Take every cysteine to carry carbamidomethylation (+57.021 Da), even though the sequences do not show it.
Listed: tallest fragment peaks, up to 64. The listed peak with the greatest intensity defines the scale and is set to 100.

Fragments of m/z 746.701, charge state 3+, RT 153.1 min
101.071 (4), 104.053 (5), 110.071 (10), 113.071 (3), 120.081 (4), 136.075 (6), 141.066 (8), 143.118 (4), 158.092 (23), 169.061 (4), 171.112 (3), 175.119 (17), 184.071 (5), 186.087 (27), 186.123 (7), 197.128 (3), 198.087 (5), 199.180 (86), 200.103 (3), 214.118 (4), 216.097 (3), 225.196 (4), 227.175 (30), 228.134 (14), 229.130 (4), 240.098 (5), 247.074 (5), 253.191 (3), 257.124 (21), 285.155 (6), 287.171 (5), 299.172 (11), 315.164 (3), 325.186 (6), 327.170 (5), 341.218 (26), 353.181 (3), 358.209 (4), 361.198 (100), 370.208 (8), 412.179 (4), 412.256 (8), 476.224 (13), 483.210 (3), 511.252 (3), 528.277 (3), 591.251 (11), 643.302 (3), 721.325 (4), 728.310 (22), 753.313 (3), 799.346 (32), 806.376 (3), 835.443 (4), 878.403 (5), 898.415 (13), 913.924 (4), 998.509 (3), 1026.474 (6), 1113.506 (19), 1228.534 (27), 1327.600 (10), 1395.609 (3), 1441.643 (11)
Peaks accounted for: 175.119 -> y1 +R, 361.198 -> y2 +W, 476.224 -> y3 +D, 591.251 -> y4 +D, 728.310 -> y5 +H, 799.346 -> y6 +A, 898.415 -> y7 +V, 1026.474 -> y8 +Q, 1113.506 -> y9 +S, 1228.534 -> y10 +D, 1327.600 -> y11 +V, 1441.643 -> y12 +N, 721.325 -> y12++, 806.376 -> y14++ +GL, 878.403 -> y16++ +GS, 913.924 -> y17++ +A, 227.175 -> b2 +LI, 341.218 -> b3 +N, 412.256 -> b4 +A, 158.092 -> y1-NH3, 199.180 -> a2, 143.118 -> GL-CO internal, 171.112 -> GL internal, 186.087 -> NA internal, 186.123 -> NV-CO internal, 198.087 -> SQ-H2O internal, 200.103 -> AAG internal, 214.118 -> NV internal, 216.097 -> SQ internal, 228.134 -> IN internal, 257.124 -> NAA internal, 285.155 -> GLN internal, 299.172 -> INA internal, 315.164 -> SQV internal, 370.208 -> INAA internal, 101.071 -> Imm-Q, 110.071 -> Imm-H
Call: LINAAGSGLNVDSQVAHDDWR
Match confidence: 0.99
Could also be: none in contention
Formula: C95H148N30O33 | Share of listed intensity explained: 84% | Backbone bonds with an ion: 17 of 20 | Observed mass: 2237.081 Da | Order not fixed by the main ion series: G6-S7, G8-L9

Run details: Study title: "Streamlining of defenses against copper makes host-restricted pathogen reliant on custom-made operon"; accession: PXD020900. The sample originates from Bordetella bronchiseptica. The sample: material: cells; medium: Stainer-Scholte medium. Proteins were proteolysed with trypsin. Instrument for these spectra: Q Exactive.